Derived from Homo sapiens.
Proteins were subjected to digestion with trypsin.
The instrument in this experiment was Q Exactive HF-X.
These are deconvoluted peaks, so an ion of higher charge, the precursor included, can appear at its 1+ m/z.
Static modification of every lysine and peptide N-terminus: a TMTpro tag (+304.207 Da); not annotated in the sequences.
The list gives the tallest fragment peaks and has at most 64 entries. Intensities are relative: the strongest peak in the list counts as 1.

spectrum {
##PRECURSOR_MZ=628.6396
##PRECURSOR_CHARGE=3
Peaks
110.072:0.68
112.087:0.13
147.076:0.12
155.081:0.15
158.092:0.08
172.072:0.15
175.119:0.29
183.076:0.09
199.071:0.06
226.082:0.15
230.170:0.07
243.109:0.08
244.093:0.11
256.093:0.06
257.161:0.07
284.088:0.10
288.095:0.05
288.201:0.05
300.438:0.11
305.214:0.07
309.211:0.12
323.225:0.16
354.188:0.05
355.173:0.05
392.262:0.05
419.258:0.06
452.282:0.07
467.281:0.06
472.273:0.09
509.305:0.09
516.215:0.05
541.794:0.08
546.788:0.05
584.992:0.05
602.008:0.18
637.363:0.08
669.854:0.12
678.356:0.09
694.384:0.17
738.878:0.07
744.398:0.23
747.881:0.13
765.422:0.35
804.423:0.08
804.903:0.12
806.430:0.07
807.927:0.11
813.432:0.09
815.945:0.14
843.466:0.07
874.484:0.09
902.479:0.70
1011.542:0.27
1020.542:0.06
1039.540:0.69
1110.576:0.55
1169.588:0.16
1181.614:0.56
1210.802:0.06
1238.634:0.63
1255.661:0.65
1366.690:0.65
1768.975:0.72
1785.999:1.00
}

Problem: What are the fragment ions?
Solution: {"y2 +AG": 147.076, "b1 +F": 452.282, "b2 +G": 509.305, "b3 +Q": 637.363, "b4 +G": 694.384, "b5 +A": 765.422, "b6 +H": 902.479, "b7 +H": 1039.540, "b8 +A": 1110.576, "b9 +A": 1181.614, "b10 +G": 1238.634, "b11 +Q": 1366.690, "b13^2 +AG": 747.881, "b14^2 +N": 804.903, "b8-H2O^2": 546.788, "b13-H2O^2": 738.878, "a6": 874.484, "a7": 1011.542, "internal GN": 172.072, "internal NE-H2O": 226.082, "internal GQG": 243.109, "internal NE": 244.093, "imm. H": 110.072, "cleaved tag": 305.214}

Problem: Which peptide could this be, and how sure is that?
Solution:
* FGQGAHHAAGQAGNEAG (confidence 99%)

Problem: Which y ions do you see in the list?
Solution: y2.

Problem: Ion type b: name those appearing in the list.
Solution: b1, b2, b3, b4, b5, b6, b7, b8, b9, b10, b11, b13 and b14.

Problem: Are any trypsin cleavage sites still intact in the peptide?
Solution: Missed sites: 0.

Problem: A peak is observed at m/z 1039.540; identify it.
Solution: The ion observed at m/z 1039.540 is b7. It represents the first 7 residues (FGQGAHH), charge 1+.